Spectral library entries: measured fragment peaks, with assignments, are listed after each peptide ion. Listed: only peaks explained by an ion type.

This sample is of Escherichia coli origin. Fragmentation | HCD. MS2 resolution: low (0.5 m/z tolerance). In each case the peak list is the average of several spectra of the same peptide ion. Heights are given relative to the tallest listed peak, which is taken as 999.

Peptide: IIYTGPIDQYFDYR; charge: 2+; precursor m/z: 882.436
	1273.64[999] y10+
	338.28[867] y2+
	1374.73[811] y11+
	1216.66[759] y9+
	227.19[635] b2+
	891.43[539] y6+
	873.84[537] prec-H2O++
	1006.42[518] y7+
	1274.62[406] y10+ M+1
	1217.62[401] y9+ M+1
	763.46[325] y5+
	1375.70[306] y11+ M+1
	687.92[298] y11++
	1007.44[269] y7+ M+1
	600.37[234] y4+
	769.66[234] y12++
	764.52[201] y5+ M+1
	491.27[193] b4+
Confidence: 0.99

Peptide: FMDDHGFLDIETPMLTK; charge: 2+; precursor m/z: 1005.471
	589.37[999] y5+
	1403.70[799] b12-H2O+
	248.09[768] y2+
	646.28[726] b5+
	1404.83[610] b12-H2O+ M+1
	1047.51[456] y9+
	850.41[386] b7+
	932.59[314] y8+
	703.28[270] b6+
	251.22[250] a2+
	1421.56[229] b12+
	1160.70[209] y10+
	539.70[209] b9++
	660.87[202] b11++
	361.24[195] y3+
	1364.75[148] y12+
Confidence: 0.99